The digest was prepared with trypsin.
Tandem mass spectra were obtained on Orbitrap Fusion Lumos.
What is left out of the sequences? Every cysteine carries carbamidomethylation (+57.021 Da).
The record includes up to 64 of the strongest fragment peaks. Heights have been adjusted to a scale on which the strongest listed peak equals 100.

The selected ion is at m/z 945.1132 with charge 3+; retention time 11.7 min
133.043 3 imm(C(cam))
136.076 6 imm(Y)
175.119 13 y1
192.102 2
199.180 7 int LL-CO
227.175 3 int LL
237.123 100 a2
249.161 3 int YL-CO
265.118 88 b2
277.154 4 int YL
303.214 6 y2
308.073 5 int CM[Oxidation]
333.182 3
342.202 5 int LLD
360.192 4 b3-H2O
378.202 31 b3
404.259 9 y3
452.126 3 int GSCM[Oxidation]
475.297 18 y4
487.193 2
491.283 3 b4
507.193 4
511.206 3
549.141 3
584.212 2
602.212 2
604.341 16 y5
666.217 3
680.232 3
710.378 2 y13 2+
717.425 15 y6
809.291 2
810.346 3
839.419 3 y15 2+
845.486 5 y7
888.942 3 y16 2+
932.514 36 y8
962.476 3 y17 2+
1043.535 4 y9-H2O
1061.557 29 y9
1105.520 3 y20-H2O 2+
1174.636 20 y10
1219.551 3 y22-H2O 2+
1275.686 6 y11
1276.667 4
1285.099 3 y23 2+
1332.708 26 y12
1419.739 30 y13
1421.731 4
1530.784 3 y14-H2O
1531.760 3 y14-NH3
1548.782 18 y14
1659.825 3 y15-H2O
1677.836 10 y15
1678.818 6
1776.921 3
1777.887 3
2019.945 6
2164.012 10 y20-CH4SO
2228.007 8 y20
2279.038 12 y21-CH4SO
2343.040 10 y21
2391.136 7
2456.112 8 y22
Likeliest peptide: TYLLDGSCM[Oxidation]VEESGTLESQLEATKR 99%
Modifications: oxidation on M9
Calculated mass: 2832.3157 Da
Precursor error: +0.7 ppm
Share of listed intensity explained: 90%
Bonds covered: 21 of 24
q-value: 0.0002
Measured neutral mass: 2832.318 Da
Residues whose order the peaks leave open: T1-Y2, G6-C8